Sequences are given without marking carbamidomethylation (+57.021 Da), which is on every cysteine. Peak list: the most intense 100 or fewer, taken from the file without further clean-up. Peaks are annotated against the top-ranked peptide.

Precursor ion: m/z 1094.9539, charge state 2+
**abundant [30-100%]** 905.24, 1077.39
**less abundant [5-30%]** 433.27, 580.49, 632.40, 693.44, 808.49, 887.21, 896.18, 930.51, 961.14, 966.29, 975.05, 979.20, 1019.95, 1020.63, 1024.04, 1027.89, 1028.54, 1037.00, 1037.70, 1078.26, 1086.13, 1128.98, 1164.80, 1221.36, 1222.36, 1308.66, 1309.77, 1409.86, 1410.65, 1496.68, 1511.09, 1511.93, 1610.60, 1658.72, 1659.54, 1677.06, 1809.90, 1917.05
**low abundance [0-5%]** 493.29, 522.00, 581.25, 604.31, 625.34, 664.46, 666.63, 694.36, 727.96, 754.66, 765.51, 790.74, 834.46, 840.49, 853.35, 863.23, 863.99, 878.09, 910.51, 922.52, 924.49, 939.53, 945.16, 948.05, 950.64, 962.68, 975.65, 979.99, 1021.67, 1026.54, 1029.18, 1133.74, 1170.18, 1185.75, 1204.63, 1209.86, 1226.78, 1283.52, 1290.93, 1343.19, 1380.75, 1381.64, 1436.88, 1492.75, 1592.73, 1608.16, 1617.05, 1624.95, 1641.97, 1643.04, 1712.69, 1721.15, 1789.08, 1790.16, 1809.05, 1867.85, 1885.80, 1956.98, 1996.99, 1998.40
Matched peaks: 433.27 (y3), 580.49 (y4), 693.44 (y5), 808.49 (y6), 1020.63 (y8), 1077.39 (y9), 1164.80 (y10), 1221.36 (y11), 1308.66 (y12), 1409.86 (y13), 1624.95 (y15), 1809.05 (y17), 905.24 (y17^2), 1024.04 (y19^2), 1496.68 (b16), 1885.80 (b19), 1204.63 (y11-NH3), 1492.75 (y14-H2O), 896.18 (y17-H2O^2), 975.05 (y19-H3PO4^2), 1283.52 (b15-H3PO4), 1592.73 (b17-NH3), 1658.72 (b18-H3PO4), 1867.85 (b19-H2O), 1917.05 (b20-H3PO4), 1996.99 (b20-H2O), 1086.13 (precursor-H2O^2), 694.36 (y5+i), 1021.67 (y8+i), 1078.26 (y9+i), 1222.36 (y11+i), 1309.77 (y12+i), 1659.54 (b18-H3PO4+i)
Top candidate: AAAS(ph)PSNTTSGSGPDDLFEER
Confidence: good, 95%
Modifications: phosphorylation on S4
Calculated mass: 2187.8958 Da
Precursor mass error: -1.1 ppm
Bond coverage: 14 of 20
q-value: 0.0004
Neutral mass: 2187.893 Da

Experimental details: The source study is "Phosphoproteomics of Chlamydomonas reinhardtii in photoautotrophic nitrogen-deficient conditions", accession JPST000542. The sample: organism: Chlamydomonas reinhardtii; material: cells; medium: photoautotrophic, nitrogen-deficient, air with 5% CO2. Protease used: trypsin. Spectrometer: LTQ Orbitrap. Fragments were measured at unit resolution, so match them within 0.5 m/z.